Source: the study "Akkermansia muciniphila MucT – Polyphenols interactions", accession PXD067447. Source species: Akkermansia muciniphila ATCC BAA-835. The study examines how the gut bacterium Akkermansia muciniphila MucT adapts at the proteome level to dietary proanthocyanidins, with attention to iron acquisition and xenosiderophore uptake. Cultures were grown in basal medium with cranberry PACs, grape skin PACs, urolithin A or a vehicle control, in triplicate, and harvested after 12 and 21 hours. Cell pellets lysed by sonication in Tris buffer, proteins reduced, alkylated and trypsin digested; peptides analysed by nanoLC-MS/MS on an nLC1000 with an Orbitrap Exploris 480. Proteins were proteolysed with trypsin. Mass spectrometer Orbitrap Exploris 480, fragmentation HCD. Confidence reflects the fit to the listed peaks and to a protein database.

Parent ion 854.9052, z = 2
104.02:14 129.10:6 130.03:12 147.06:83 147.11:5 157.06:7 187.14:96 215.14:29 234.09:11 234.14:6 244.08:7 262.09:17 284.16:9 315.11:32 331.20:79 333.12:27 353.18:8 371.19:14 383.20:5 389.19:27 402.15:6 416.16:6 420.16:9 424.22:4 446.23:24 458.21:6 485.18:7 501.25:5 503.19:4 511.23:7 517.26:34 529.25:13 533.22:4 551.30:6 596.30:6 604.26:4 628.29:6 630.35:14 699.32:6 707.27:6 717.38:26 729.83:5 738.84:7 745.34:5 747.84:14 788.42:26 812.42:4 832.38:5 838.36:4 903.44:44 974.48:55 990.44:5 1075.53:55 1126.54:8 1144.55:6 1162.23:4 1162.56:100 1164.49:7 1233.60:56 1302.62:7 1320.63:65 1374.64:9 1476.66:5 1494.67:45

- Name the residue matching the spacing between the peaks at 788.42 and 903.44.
  Between the peaks lies a gap of 115.02, matching aspartate (D), for which the residue mass is 115.03.

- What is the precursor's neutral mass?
  It is 1707.796 Da, since (m/z − 1.00728) × 2 gives that value.

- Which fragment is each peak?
  y1 +K = 147.11 | y2 +S = 234.14 | y3 +P = 331.20 | y4 +D = 446.23 | y5 +A = 517.26 | y6 +I = 630.35 | y7 +S = 717.38 | y8 +A = 788.42 | y9 +D = 903.44 | y10 +A = 974.48 | y11 +T = 1075.53 | y12 +S = 1162.56 | y13 +A = 1233.60 | y14 +S = 1320.63 | y15 +C[Propionamide] = 1494.67 | y15++ = 747.84 | b2 +TI = 215.14 | b3 +C[Propionamide] = 389.19 | y1-H2O = 129.10 | y12-H2O = 1144.55 | y14-H2O = 1302.62 | y15-H2O = 1476.66 | y15-H2O++ = 738.84 | a2 = 187.14 | int C[Propionamide]S-CO = 234.09 | int C[Propionamide]S-H2O = 244.08 | int C[Propionamide]S = 262.09 | int C[Propionamide]SA-H2O = 315.11 | int C[Propionamide]SA = 333.12 | int C[Propionamide]SAS = 420.16

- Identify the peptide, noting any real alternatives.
  #1 TIC[Propionamide]SASTADASIADPSK: 0.90

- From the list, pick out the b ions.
  b2 and b3.

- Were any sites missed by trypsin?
  The peptide contains none.

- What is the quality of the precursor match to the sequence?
  Computed m/z 854.9065, giving -1.6 ppm error.

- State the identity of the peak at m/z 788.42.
  m/z 788.42 is identified as y8, representing the last 8 residues (ASIADPSK), charge 1+.